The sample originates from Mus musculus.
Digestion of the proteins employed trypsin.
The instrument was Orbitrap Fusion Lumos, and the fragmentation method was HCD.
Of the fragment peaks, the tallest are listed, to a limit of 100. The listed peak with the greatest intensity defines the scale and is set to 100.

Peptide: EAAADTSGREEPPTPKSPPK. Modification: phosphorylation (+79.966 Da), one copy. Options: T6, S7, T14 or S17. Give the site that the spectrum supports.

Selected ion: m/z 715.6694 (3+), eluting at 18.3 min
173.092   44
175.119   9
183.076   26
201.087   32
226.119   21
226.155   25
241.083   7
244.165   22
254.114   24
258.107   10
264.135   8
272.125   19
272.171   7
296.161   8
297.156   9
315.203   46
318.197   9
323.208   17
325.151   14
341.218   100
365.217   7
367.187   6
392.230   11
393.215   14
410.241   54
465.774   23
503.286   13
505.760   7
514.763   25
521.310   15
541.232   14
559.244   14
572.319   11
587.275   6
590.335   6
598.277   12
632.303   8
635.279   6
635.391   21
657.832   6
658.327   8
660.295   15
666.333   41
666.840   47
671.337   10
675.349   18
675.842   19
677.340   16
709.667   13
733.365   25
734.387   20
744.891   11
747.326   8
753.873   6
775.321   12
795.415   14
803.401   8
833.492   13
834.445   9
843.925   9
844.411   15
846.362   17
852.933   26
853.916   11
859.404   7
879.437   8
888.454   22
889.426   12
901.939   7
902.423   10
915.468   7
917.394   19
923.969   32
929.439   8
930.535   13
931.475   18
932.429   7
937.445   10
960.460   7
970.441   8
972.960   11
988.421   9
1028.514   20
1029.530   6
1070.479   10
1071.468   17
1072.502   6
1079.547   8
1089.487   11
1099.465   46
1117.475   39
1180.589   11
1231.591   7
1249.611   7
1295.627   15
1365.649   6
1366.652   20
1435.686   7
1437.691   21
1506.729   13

The modified residue is S17: EAAADTSGREEPPTPKS[Phospho]PPK. When tested against y6^2 at 367.187 and y6 at 733.365, the placement at S17 holds and the placement at T14 does not. Compatible with y9^2 at 514.763, y6 at 733.365 and b11 at 1117.475: S17. Not compatible: S7. The ion evidence from y9^2 at 514.763, y6 at 733.365 and b11 at 1117.475 matches a modified S17 and not a modification on T6.

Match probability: 99%
Annotated peaks:
- y2 +PK, 244.165
- y3 +P, 341.218
- y6 +PKS[Phospho], 733.365
- y6^2, 367.187
- y8 +PT, 931.475
- y9 +P, 1028.514
- y9^2, 514.763
- y15^2, 844.411
- y17^2 +AD, 937.445
- y18^2 +A, 972.960
- b2 +EA, 201.087
- b3 +A, 272.125
- b6 +ADT, 559.244
- b9 +SGR, 859.404
- b10 +E, 988.421
- b11 +E, 1117.475
- y2-H2O, 226.155
- y3-H2O, 323.208
- y4-H3PO4, 410.241
- y6-H3PO4, 635.391
- y6-H3PO4^2, 318.197
- y8-H3PO4, 833.492
- y9-H3PO4, 930.535
- y9-H3PO4^2, 465.774
- y9-H2O^2, 505.760
- y14-H3PO4^2, 744.891
- y15-H3PO4^2, 795.415
- y16-H3PO4^2, 852.933
- y17-H3PO4^2, 888.454
- y18-H3PO4^2, 923.969
- b2-H2O, 183.076
- b3-H2O, 254.114
- b4-H2O, 325.151
- b6-H2O, 541.232
- b10-H2O, 970.441
- b11-H2O, 1099.465
- b17-H3PO4^2, 853.916
- b18-H3PO4^2, 902.423
- a2, 173.092
- a11, 1089.487
- p-H2O^3, 709.667
- int. AAD, 258.107
- int. PPT, 296.161
- int. PPTP, 393.215
- int. PPTPK, 521.310